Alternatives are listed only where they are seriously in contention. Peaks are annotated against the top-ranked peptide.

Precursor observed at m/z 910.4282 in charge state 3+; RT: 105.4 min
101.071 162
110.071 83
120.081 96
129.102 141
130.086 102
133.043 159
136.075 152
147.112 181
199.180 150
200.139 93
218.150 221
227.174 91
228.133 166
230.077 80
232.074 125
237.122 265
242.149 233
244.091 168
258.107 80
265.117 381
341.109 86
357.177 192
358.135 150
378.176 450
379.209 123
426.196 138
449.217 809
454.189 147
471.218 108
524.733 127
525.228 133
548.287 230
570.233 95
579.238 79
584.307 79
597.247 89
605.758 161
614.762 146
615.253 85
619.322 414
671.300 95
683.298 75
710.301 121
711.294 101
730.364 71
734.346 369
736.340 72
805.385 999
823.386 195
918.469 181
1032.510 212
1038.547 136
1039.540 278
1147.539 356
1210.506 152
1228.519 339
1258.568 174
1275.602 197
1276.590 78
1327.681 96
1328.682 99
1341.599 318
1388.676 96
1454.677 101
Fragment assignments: y(1) +K 147.112 | y(2) +A 218.150 | y(3) +C(cam) 378.176 | y(4) +A 449.217 | y(5) +V 548.287 | y(6) +A 619.322 | y(7) +D 734.346 | y(8) +A 805.385 | y(9) +I 918.469 | y(10) +N 1032.510 | y(11) +D 1147.539 | y(12) +Q 1275.602 | y(13) +L 1388.676 | b(3) +GAV 228.133 | b(7) 710.301 | b(8) +L 823.386 | b(11)^2 +SC(cam)S 579.238 | b(12) +A 1228.519 | b(12)^2 614.762 | b(13) +L 1341.599 | b(13)^2 671.300 | b(14) +L 1454.677 | y(1)-H2O 129.102 | y(1)-NH3 130.086 | y(12)-NH3 1258.568 | b(11)-H2O^2 570.233 | b(12)-H2O 1210.506 | b(12)-H2O^2 605.758 | a(2) 101.071 | a(3) 200.139 | internal-LL-CO 199.180 | internal-LL 227.174 | internal-DN 230.077 | internal-AC(cam) 232.074 | internal-LQ 242.149 | internal-QD 244.091 | internal-ADA 258.107 | internal-LQD 357.177 | internal-QDN 358.135 | internal-LQDN 471.218 | H immonium 110.071 | C(cam) immonium 133.043
Top hit: GAVNAC(cam)HLSC(cam)SALLQDNIADAVAC(cam)AK, firm
Theoretical neutral mass: 2728.2731 Da | Backbone bonds with an ion: 18 of 25 | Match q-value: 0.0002 | Protein match: Lysozyme C (LYZ, P61626) | Measured neutral mass: 2728.263 Da | Residues whose order the peaks leave open: G1-V3, N4-H7, S9-S11

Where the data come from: The study covers Mycobacterium tuberculosis and Homo sapiens. The sample: extract: FASP tryptic digest. Proteins were subjected to digestion with trypsin. Instrument: Q Exactive (fragmentation by HCD).